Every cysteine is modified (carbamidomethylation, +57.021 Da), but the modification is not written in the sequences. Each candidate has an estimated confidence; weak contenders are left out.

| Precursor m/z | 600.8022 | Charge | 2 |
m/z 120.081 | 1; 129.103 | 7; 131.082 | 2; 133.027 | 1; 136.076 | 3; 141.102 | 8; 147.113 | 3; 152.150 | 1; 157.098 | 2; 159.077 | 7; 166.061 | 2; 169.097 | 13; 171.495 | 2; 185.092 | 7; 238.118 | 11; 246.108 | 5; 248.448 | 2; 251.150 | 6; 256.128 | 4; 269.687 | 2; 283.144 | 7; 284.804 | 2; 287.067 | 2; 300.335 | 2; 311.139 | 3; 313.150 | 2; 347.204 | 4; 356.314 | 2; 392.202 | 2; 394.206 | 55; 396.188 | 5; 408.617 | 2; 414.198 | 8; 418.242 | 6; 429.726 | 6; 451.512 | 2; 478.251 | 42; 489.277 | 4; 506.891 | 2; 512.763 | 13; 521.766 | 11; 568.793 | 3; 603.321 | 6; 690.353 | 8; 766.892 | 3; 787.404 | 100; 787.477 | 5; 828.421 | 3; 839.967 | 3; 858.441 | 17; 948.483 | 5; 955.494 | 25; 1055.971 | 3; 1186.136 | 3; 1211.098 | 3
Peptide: TGSPAPSNAAATR
Posterior probability: 99%
Modified residues: none; Calculated monoisotopic mass: 1199.5895 Da; Precursor mass error: +0.3 ppm; Source protein: Coatomer subunit delta (RET2, A0A1D8PND9); Protein positions: 298-310; Species: Candida albicans; Neutral mass: 1199.590 Da; Residues whose order the peaks leave open: T1-G2, A11-R13
Interpreted peaks:
347.204: y3
418.242: y4
489.277: y5
603.321: y6
690.353: y7
787.404: y8
394.206: y8(2+)
858.441: y9
429.726: y9(2+)
955.494: y10
478.251: y10(2+)
521.766: y11(2+)
159.077: b2
246.108: b3
414.198: b5
512.763: y11-H2O(2+)
396.188: b5-H2O
131.082: a2
141.102: int. PA-CO
157.098: int. SP-CO
169.097: int. PA
185.092: int. SP
238.118: int. SPA-H2O
256.128: int. SPA
313.150: int. GSPA

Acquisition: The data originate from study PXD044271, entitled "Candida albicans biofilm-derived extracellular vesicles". Source species: Candida albicans. The sample: strain: SC5314; material: biofilm-derived extracellular vesicles; medium: RPMI 1640 with HEPES; time: 48 h biofilm growth. The proteins were cleaved with trypsin. MS used: Q Exactive HF.